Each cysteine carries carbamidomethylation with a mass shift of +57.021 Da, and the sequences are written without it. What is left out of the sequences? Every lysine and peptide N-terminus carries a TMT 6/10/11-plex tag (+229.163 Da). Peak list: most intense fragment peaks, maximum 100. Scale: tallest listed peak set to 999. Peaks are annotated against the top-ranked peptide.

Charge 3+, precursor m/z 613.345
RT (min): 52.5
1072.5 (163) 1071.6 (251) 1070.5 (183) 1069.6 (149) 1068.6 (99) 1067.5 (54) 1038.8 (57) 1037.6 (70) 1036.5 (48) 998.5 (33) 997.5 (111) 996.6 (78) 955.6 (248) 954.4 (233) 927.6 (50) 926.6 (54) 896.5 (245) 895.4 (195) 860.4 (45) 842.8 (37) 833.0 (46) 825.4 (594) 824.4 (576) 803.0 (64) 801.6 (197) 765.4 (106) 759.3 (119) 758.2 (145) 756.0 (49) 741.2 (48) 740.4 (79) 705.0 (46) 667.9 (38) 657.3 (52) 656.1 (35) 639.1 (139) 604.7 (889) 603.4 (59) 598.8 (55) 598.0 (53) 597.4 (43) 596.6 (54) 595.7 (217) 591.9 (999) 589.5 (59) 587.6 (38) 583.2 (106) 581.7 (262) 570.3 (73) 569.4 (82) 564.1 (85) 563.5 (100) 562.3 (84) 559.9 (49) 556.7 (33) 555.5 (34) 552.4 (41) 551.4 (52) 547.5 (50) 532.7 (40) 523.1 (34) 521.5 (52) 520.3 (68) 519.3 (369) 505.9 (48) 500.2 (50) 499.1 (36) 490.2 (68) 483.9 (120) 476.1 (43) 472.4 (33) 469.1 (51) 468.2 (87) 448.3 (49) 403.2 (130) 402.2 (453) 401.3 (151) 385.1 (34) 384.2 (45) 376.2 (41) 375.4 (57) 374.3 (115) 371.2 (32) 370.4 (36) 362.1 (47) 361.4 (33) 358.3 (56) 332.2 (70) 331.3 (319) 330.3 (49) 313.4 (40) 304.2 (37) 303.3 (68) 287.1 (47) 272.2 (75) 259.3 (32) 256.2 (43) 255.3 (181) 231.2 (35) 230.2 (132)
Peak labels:
401.3,y6++
483.9,b7++
519.3,b8++
562.3,y3+
639.1,b11++
801.6,y6+
895.4,b6+
1037.6,b8+
1038.8,b8+ isotope
Assignment: QSHALEAAPAAGEK
How sure: highly likely, 90%
Modifications: only the fixed ones | Theoretical neutral mass: 1837.0100 Da | Matched intensity: 12% | Bond coverage: 4 of 13 | From protein: Uncharacterized protein (PAPYR_11318, A0ABQ8U5T1) | Protein positions: 96-109 | Neutral mass: 1837.013 Da | Residues whose order the peaks leave open: Q1-E6, P9-A11, G12-K14

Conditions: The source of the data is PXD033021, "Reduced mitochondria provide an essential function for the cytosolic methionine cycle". The sample originates from Paratrimastix pyriformis. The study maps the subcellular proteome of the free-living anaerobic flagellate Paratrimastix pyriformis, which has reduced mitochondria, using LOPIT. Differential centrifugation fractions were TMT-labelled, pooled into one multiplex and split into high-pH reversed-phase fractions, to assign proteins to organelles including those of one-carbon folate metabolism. Experimental condition: material: cells; tmt channels: differential centrifugation subcellular fractions (LOPIT). Peptides were generated by digestion with trypsin. Recorded with CID fragmentation (instrument: Orbitrap Fusion). Expect fragment mass errors of up to 0.5 m/z.